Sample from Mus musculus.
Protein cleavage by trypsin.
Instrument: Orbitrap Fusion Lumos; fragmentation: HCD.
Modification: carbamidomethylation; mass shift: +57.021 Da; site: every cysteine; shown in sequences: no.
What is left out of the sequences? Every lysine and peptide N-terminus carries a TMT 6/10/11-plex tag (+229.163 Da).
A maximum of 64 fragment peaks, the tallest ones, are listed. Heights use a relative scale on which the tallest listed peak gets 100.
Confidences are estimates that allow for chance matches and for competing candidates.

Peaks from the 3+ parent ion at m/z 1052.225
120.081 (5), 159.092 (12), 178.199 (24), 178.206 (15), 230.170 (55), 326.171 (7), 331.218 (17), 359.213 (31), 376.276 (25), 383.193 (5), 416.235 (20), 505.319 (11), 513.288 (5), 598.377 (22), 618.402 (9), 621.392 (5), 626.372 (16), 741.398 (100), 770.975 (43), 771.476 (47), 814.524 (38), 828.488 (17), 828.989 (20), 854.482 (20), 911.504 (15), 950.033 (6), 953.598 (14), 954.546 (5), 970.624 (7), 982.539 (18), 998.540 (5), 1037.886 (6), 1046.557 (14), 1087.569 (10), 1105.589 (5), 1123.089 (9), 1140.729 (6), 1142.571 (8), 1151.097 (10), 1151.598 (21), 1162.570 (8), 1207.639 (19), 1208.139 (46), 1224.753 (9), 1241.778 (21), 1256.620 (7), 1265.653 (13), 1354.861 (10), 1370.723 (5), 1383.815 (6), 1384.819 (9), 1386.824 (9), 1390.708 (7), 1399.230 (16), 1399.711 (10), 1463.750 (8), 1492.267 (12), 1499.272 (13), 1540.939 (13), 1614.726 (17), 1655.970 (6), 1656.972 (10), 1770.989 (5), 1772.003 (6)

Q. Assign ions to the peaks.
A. y1 +K = 376.276, y2 +E = 505.319, y3 +I = 618.402, y5 +PV = 814.524, y6 +R = 970.624, y8 +AV = 1140.729, y9 +T = 1241.778, y9++ = 621.392, y10 +I = 1354.861, y11 +W = 1540.939, y11++ = 770.975, y12 +D = 1655.970, y12++ = 828.488, y13 +D = 1770.989, y14++ +Q = 950.033, y18++ = 1151.097, y19++ +L = 1207.639, b1 +E = 359.213, b2 +G = 416.235, b3 +P = 513.288, b4 +I = 626.372, b5 +D = 741.398, b6 +L = 854.482, b7 +G = 911.504, b8 +A = 982.539, b9 +C = 1142.571, b10 +N = 1256.620, b13 +QDD = 1614.726, y6-NH3 = 953.598, y9-NH3 = 1224.753, y15-NH3++ = 998.540, b19-NH3++ = 1162.570, a1 = 331.218, a4 = 598.377, a8 = 954.546, prec-NH3+++ = 1046.557, PID internal = 326.171, GPID internal = 383.193, immonium W = 159.092, whole tag = 230.170, y11++ isotope = 771.476, y12++ isotope = 828.989, y18++ isotope = 1151.598, y19++ isotope = 1208.139, y12 isotope = 1656.972, y13 isotope = 1772.003

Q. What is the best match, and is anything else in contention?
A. EGPIDLGACNQDDWITAVRPVIEK, 99%

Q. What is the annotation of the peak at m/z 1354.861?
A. m/z 1354.861 is due to y10, that is, the last 10 residues (ITAVRPVIEK), charge 1+.

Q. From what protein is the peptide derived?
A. Ubiquitin carboxyl-terminal hydrolase isozyme L5 (Uchl5, Q9WUP7), residues 183 to 206.